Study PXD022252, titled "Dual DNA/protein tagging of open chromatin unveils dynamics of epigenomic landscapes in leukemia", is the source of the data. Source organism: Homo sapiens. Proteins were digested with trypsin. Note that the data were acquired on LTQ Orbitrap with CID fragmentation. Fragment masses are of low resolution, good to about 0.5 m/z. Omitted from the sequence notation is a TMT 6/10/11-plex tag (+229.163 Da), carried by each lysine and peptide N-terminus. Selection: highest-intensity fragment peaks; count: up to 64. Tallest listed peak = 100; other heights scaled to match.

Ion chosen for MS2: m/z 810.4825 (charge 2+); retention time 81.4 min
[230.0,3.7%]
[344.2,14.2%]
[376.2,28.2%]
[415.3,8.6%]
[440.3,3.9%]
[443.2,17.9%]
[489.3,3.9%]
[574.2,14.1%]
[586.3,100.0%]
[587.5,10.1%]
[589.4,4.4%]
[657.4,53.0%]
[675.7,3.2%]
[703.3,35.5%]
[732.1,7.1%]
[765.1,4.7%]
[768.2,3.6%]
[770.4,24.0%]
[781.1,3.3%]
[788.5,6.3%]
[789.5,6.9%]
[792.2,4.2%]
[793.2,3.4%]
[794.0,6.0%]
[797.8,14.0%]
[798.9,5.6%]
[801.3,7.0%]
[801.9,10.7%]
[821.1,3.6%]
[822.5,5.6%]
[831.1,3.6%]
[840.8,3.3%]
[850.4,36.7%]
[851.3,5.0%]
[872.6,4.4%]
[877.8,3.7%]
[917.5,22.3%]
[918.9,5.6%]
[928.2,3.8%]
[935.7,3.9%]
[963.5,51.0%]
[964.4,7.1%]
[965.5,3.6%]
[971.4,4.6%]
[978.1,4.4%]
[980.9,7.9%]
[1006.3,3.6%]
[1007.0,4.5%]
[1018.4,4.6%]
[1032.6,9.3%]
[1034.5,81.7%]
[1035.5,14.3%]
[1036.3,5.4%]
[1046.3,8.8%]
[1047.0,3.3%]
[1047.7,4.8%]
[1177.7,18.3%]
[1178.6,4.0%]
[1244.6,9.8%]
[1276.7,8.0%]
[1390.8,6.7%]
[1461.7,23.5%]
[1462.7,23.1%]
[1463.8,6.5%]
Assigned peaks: y1 (376.2); y2 (489.3); y3 (586.3); y4 (657.4); y5 (770.4); y6 (917.5); y8 (1177.7); y8++ (589.4); y9 (1276.7); b1 (344.2); b2 (443.2); b3 (574.2); b4 (703.3); b5 (850.4); b6 (963.5); b7 (1034.5); b9 (1244.6); a2 (415.3); y3 isotope (587.5); b5 isotope (851.3); b6 isotope (964.4); b7 isotope (1035.5); y8 isotope (1178.6)
Plausible peptides:
* NVMEFLAPLK	99%
Precursor mass error: -1.1 ppm; Intensity explained: 69%; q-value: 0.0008; Protein: Probable RNA-binding protein 19 (RBM19, Q9Y4C8); Precursor neutral mass: 1618.950 Da; Residues the ladder does not order: none